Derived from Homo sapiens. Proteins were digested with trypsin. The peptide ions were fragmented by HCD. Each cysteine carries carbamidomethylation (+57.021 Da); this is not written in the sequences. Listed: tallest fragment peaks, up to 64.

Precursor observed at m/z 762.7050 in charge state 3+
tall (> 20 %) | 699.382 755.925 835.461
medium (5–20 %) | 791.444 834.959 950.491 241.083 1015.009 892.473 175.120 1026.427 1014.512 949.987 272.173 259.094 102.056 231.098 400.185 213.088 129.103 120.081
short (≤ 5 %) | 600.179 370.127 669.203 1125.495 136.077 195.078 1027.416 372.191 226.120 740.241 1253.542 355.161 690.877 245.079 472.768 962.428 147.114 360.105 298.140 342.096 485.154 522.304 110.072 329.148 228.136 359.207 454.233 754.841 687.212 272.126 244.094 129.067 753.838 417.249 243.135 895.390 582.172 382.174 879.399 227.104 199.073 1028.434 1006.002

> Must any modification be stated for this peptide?
No reportable modification.

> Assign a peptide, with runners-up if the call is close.
EEEDDSALPQEVSIAASRPSR, almost certain

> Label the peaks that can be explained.
102.06 = a1; 175.12 = y1; 226.12 = int(PQ); 231.10 = a2; 241.08 = b2-H2O; 245.08 = int(ED); 259.09 = b2; 342.10 = int(EDD-H2O); 355.16 = int(PQE); 359.21 = y3; 360.11 = int(EDD); 370.13 = b3-H2O; 454.23 = int(PQEV); 472.77 = y9²⁺; 485.15 = b4-H2O; 522.30 = y10²⁺; 600.18 = b5-H2O; 687.21 = b6-H2O; 699.38 = y13²⁺; 755.93 = y14²⁺; 791.44 = y15²⁺; 834.96 = y16²⁺; 835.46 = y16²⁺ 13C; 892.47 = y17²⁺; 949.99 = y18²⁺; 950.49 = y18²⁺ 13C; 1006.00 = y19-NH3²⁺; 1014.51 = y19²⁺; 1015.01 = y19²⁺ 13C

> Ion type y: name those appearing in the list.
y1, y3, y9, y10, y13, y14, y15, y16, y17, y18 and y19.

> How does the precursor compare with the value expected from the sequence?
We calculate m/z 762.6997, so the error is +7.0 ppm.

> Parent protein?
E3 ubiquitin-protein ligase ZFP91 (ZFP91, Q96JP5), residues 130 to 150.

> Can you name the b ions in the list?
b2.